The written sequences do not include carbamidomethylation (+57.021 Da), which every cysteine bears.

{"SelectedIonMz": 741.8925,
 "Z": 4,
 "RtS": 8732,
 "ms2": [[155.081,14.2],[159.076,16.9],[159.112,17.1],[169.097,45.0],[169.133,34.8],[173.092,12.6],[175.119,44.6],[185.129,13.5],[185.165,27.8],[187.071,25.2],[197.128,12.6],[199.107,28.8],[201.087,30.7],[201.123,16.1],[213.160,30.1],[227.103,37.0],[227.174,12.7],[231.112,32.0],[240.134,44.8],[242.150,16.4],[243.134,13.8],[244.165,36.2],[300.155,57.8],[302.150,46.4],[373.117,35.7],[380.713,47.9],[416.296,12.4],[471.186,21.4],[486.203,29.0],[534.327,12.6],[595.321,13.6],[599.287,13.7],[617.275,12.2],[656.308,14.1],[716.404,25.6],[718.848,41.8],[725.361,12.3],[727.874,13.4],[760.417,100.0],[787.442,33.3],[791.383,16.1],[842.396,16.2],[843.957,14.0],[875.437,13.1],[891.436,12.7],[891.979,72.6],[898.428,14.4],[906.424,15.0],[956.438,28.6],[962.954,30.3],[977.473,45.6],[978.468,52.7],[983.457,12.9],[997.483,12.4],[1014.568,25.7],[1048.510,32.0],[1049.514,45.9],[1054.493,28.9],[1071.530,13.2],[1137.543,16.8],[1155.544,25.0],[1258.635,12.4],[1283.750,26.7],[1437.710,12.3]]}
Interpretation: VLEEPCDILIPAAMEGVINLANADRIK
P(correct): 0.90
Calculated monoisotopic mass: 2963.5460 Da; Explained intensity: 17%; Cleavages seen: 8 of 26; Neutral mass: 2963.541 Da; Order not shown by the fragments: V1-L2, E3-I8, P11-E15, G16-I18, N19-L20, N22-D24, R25-K27
What each peak is: 891.979 = y(17)^2+, 787.442 = y(7), 213.160 = b(2), 956.438 = b(8), 185.165 = a(2), 1283.750 = y(12), 1014.568 = y(9), 716.404 = y(6), 416.296 = y(3)
Likely also present: TGGPISGHFEATPEGAGVSFATHIVDAEVDPETGKTK (5+, m/z 742.77): 159.076 = b(2), 534.327 = y(5), 760.417 = y(7), 983.457 = b(10), 1054.493 = b(11), 1155.544 = b(12)

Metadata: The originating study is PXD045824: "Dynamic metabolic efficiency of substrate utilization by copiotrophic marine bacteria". Organisms in this study: Alteromonas macleodii and Ruegeria pomeroyi DSS-3. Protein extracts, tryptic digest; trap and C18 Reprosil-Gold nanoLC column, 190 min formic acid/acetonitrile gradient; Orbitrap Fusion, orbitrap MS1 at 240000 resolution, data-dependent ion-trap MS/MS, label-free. Sample details: strain: DSS-3; material: cells; medium: glucose + acetate. Cleaved with trypsin. MS used: Orbitrap Fusion.